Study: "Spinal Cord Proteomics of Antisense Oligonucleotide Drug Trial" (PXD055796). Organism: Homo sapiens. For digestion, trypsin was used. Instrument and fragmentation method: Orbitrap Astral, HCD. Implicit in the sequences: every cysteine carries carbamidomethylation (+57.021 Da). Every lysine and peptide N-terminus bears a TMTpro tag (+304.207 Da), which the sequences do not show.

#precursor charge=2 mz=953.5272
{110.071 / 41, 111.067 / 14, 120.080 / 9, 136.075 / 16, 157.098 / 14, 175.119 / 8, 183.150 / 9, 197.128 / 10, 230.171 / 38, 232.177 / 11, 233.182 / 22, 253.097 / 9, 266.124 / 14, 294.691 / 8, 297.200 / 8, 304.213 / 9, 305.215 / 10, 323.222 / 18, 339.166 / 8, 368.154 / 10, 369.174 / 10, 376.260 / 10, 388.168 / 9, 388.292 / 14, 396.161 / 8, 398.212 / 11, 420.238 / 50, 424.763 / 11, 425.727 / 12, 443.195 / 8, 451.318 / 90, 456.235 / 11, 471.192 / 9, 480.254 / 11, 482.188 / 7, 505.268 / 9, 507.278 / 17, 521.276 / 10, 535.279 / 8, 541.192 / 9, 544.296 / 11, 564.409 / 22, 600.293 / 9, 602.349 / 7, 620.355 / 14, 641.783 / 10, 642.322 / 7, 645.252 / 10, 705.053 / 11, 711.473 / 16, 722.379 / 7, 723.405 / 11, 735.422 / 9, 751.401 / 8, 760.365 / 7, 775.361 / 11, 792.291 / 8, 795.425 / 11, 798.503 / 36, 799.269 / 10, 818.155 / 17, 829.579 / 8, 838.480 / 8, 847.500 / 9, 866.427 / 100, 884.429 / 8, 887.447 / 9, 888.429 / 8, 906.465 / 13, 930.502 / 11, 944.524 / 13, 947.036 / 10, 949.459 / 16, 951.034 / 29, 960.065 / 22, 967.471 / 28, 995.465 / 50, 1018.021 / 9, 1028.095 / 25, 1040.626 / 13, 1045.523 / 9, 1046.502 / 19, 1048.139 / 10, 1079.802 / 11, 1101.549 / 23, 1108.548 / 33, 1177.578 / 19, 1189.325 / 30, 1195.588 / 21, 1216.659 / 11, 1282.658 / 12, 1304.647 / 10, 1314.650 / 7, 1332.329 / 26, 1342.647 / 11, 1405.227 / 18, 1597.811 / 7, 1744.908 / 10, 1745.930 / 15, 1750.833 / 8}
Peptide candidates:
- DSLMDEISFLK: very high, 99%
Mods: only the fixed ones; Molecular formula: C73[13C]14H142N14[15N]4O26S; Theoretical neutral mass: 1905.0414 Da; Precursor mass error: -0.8 ppm; Matched intensity: 38%; Cleavages seen: 10 of 10; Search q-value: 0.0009; From protein: Neurofilament light polypeptide (NEFL, P07196); Species: Homo sapiens; Precursor neutral mass: 1905.040 Da; Termini: one end was not made by the enzyme; Stretches of unproven order: none
Fragment assignments:
- 451.318: y1
- 564.409: y2
- 711.473: y3
- 798.503: y4
- 1040.626: y6
- 420.238: b1
- 507.278: b2
- 620.355: b3
- 751.401: b4
- 866.427: b5
- 995.465: b6
- 1108.548: b7
- 1195.588: b8
- 1342.647: b9
- 602.349: b3-H2O
- 1177.578: b8-H2O
- 723.405: a4
- 967.471: a6
- 1314.650: a9
- 944.524: precursor-H2O²⁺
- 120.080: F immonium
- 305.215: whole tag